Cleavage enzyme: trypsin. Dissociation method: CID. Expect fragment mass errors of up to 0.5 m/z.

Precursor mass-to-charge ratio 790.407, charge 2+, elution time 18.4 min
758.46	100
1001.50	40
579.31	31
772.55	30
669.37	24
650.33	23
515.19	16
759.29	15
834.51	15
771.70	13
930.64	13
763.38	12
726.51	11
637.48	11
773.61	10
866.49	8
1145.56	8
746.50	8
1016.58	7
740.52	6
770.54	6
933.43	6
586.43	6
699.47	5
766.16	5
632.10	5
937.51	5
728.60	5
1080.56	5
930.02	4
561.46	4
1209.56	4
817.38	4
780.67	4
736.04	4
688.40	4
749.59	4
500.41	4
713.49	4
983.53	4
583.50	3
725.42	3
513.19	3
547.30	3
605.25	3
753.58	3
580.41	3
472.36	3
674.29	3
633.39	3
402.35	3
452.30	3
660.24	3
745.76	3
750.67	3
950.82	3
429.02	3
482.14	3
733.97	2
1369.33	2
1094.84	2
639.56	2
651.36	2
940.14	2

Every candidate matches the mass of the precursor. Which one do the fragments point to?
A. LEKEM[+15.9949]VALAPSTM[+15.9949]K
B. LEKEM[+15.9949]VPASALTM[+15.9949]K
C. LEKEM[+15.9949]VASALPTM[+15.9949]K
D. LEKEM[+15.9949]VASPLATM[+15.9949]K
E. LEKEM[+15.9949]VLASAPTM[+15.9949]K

A, which is LEKEM[+15.9949]VALAPSTM[+15.9949]K.

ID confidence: almost certain, 99%
Fragment matches: 1001.50 is b9; 579.31 is y5; 669.37 is y12++; 650.33 is y6; 834.51 is y8; 930.64 is b8; 763.38 is y7; 933.43 is y9; 1209.56 is y11; 500.41 is b4; 983.53 is b9-H2O; 580.41 is y5 M+1; 472.36 is a4; 633.39 is y6-NH3; 733.97 is y13++; 651.36 is y6 M+1